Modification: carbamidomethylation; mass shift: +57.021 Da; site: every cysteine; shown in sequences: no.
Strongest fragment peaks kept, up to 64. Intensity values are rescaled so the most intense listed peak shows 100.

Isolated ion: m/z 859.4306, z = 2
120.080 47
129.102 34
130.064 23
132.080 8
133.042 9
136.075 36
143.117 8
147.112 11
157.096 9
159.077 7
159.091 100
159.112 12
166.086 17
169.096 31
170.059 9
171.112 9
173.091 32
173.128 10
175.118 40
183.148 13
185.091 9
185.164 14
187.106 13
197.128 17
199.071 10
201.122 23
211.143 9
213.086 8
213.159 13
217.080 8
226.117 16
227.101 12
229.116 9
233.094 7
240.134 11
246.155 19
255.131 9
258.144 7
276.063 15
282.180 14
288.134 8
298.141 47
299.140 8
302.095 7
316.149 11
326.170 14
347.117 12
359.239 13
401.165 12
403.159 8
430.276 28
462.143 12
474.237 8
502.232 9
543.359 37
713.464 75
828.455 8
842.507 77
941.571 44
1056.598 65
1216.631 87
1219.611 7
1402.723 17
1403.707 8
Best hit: VSEWCDVEGILALAR (secure, 99%)
PTMs: only the fixed ones | Monoisotopic mass: 1716.8505 Da | Error: -2.2 ppm | Share of listed intensity explained: 64% | Bonds covered: 12 of 14 | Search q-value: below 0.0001 | Source protein: Cobyrinate a,c-diamide synthase (cobB, A0A0K2GAQ6) | Location: 212-226 | Observed mass: 1716.847 Da | Stretches of unproven order: V1-S2, G9-I10
Fragment ions:
120.080 47 none
129.102 34 none
130.064 23 none
132.080 8 none
133.042 9 imm. C(cam)
136.075 36 none
143.117 8 int(GI-28)
147.112 11 none
157.096 9 none
159.077 7 none
159.091 100 imm. W
159.112 12 a(2)
166.086 17 none
169.096 31 b(2)-18
170.059 9 none
171.112 9 int(GI)
173.091 32 none
173.128 10 none
175.118 40 y(1)
183.148 13 none
185.091 9 none
185.164 14 none
187.106 13 b(2)
197.128 17 none
199.071 10 int(SE-18)
201.122 23 int(VE-28)
211.143 9 none
213.086 8 none
213.159 13 none
217.080 8 int(SE)
226.117 16 none
227.101 12 none
229.116 9 int(VE)
233.094 7 none
240.134 11 none
246.155 19 y(2)
255.131 9 none
258.144 7 none
276.063 15 int(CD)
282.180 14 none
288.134 8 none
298.141 47 b(3)-18
299.140 8 none
302.095 7 none
316.149 11 b(3)
326.170 14 none
347.117 12 int(WC)
359.239 13 y(3)
401.165 12 int(DVEG)
403.159 8 int(SEW)
430.276 28 y(4)
462.143 12 int(WCD)
474.237 8 none
502.232 9 b(4)
543.359 37 y(5)
713.464 75 y(7)
828.455 8 none
842.507 77 y(8)
941.571 44 y(9)
1056.598 65 y(10)
1216.631 87 y(11)
1219.611 7 none
1402.723 17 none
1403.707 8 none

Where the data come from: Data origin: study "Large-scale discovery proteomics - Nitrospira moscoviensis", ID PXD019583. The sample was sourced from Nitrospira moscoviensis. Conditions of this sample: run type: fraction series; strain: M-1; genome: NZ_CP011801.1; material: cells; medium: NOB mineral salts medium with nitrite; setting: membrane bioreactor, steady state; extract: soluble protein fraction, high pH reversed-phase fractionated; fraction: high pH fraction 6. Enzyme used for proteolysis: trypsin. Note that the instrument was Q Exactive.